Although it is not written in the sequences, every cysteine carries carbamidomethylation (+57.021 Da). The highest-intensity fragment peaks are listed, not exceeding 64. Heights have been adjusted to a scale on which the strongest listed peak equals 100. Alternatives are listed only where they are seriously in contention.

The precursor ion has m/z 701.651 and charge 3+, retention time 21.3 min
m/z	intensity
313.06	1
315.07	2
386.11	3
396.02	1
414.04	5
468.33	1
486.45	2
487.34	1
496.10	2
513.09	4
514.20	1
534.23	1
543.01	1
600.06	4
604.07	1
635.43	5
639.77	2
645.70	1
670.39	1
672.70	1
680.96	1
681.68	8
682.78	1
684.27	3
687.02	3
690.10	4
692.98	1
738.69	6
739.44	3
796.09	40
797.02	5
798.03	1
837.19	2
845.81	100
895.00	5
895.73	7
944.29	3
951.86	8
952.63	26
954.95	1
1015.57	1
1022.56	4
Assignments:
- y11^2, 681.68
- y12^2 +N, 738.69
- y13^2 +D, 796.09
- y14^2 +V, 845.81
- y15^2 +V, 895.00
- y16^2 +N, 951.86
- b4, 414.04
- b5 +V, 513.09
- a4, 386.11
- b5 isotope, 514.20
Sequence: AENVVDNYNLEEDTQHGR
Estimated probability: 0.99
Also possible: none in contention
Modifications: none
Backbone bonds with an ion: 6 of 17
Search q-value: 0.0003
Protein match: Chemotaxis protein CheW (cheW_2, A0A1F2PGC1)
Position in protein: 2-19
Taxon: Acetobacterium wieringae
Measured neutral mass: 2101.931 Da
Residues whose order the peaks leave open: A1-E2, Y8-R18

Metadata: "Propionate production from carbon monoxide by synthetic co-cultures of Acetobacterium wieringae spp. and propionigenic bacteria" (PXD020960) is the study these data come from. Organisms in this study: Acetobacterium wieringae and Anaerotignum neopropionicum DSM 3847. Conditions of this sample: strain: Acetobacterium wieringae strain JM + Anaerotignum neopropionicum DSM 3847; material: cell pellet; treatment: carbon monoxide with 20 mM acetate; medium: basal medium with 1 mM formate, 0.1 g/L yeast extract, 20 mM acetate, CO/N2/CO2 (50:30:20) headspace; time: day 4; extract: SDS lysate, in-gel trypsin digest; fraction: gel slice 1. Peptides were generated by digestion with trypsin. Instrument: LTQ Orbitrap (fragmentation by CID). Expect fragment mass errors of up to 0.5 m/z.